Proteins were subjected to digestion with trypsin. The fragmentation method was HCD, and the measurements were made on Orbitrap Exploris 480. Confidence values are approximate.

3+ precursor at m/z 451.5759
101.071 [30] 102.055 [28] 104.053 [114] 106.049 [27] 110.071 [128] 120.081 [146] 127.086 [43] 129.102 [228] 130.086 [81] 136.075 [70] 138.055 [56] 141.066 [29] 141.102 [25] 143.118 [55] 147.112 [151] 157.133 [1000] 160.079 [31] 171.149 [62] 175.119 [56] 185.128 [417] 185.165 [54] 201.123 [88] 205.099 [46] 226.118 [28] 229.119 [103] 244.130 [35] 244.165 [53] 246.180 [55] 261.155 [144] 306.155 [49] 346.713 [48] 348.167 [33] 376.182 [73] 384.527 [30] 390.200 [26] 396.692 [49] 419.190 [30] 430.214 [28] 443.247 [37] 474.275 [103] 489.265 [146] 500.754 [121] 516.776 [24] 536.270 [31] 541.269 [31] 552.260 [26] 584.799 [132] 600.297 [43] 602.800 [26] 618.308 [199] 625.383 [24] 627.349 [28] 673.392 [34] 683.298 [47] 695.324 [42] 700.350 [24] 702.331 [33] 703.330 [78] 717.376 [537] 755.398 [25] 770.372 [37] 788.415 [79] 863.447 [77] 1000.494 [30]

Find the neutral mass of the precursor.
The neutral mass is 1351.706 Da, from (m/z − 1.00728) × 3.

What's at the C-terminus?
Lysine, K.

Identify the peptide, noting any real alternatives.
LAPAHFNQPMVK [firm]

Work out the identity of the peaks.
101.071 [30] [Q immonium] 102.055 [28] [unknown] 104.053 [114] [M immonium] 106.049 [27] [unknown] 110.071 [128] [H immonium] 120.081 [146] [F immonium] 127.086 [43] [unknown] 129.102 [228] [y1-H2O] 130.086 [81] [y1-NH3] 136.075 [70] [unknown] 138.055 [56] [unknown] 141.066 [29] [unknown] 141.102 [25] [unknown] 143.118 [55] [unknown] 147.112 [151] [y1] 157.133 [1000] [a2] 160.079 [31] [unknown] 171.149 [62] [unknown] 175.119 [56] [unknown] 185.128 [417] [b2] 185.165 [54] [unknown] 201.123 [88] [unknown] 205.099 [46] [unknown] 226.118 [28] [QP internal] 229.119 [103] [unknown] 244.130 [35] [unknown] 244.165 [53] [unknown] 246.180 [55] [y2] 261.155 [144] [unknown] 306.155 [49] [PAH internal] 346.713 [48] [unknown] 348.167 [33] [unknown] 376.182 [73] [unknown] 384.527 [30] [unknown] 390.200 [26] [y10^3] 396.692 [49] [unknown] 419.190 [30] [unknown] 430.214 [28] [unknown] 443.247 [37] [unknown] 474.275 [103] [y4] 489.265 [146] [unknown] 500.754 [121] [y8^2] 516.776 [24] [unknown] 536.270 [31] [y9^2] 541.269 [31] [unknown] 552.260 [26] [unknown] 584.799 [132] [y10^2] 600.297 [43] [unknown] 602.800 [26] [unknown] 618.308 [199] [unknown] 625.383 [24] [unknown] 627.349 [28] [unknown] 673.392 [34] [unknown] 683.298 [47] [unknown] 695.324 [42] [PAHFNQ internal] 700.350 [24] [unknown] 702.331 [33] [unknown] 703.330 [78] [unknown] 717.376 [537] [unknown] 755.398 [25] [unknown] 770.372 [37] [unknown] 788.415 [79] [unknown] 863.447 [77] [y7] 1000.494 [30] [y8]